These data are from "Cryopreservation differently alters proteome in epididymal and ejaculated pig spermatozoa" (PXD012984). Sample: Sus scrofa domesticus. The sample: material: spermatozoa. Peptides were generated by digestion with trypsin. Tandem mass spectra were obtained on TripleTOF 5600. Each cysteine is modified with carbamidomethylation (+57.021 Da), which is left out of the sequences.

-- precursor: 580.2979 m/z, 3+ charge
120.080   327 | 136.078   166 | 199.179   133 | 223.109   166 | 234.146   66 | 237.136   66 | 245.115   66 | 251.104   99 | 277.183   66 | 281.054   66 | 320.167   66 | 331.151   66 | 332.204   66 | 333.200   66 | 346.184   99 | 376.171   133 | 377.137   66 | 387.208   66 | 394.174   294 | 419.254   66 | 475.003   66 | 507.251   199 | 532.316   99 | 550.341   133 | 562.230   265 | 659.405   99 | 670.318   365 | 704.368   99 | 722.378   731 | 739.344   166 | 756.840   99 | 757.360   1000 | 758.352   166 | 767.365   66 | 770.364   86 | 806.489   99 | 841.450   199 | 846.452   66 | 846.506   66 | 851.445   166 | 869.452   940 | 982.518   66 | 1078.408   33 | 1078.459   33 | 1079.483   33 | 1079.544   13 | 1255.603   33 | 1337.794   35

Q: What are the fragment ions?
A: [(234.15, "y(2) +SK"), (394.17, "y(3) +C"), (507.25, "y(4) +L"), (670.32, "y(5) +Y"), (757.36, "y(6) +S"), (237.14, "b(2) +HV"), (550.34, "b(5) +LSL"), (722.38, "b(7) +DG"), (869.45, "b(8) +F"), (982.52, "b(9) +L"), (376.17, "y(3)-18"), (739.34, "y(6)-18"), (332.20, "b(3)-18"), (532.32, "b(5)-18"), (704.37, "b(7)-18"), (851.45, "b(8)-18"), (841.45, "a(8)"), (223.11, "int. SY-28"), (251.10, "int. SY"), (120.08, "immonium F"), (136.08, "immonium Y")]

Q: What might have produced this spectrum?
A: HVLSLDGFLSYLCSK (high, 99%)

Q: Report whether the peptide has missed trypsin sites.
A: It has none.

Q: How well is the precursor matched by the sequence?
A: Referenced to the computed m/z of 580.2993, the error is -2.4 ppm.

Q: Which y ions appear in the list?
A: y2, y3, y4, y5 and y6.

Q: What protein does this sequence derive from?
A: 1-phosphatidylinositol 4,5-bisphosphate phosphodiesterase delta-4 (PLCD4, Q8SPR7), residues 269 to 283; number of other genes with the same peptide: 1.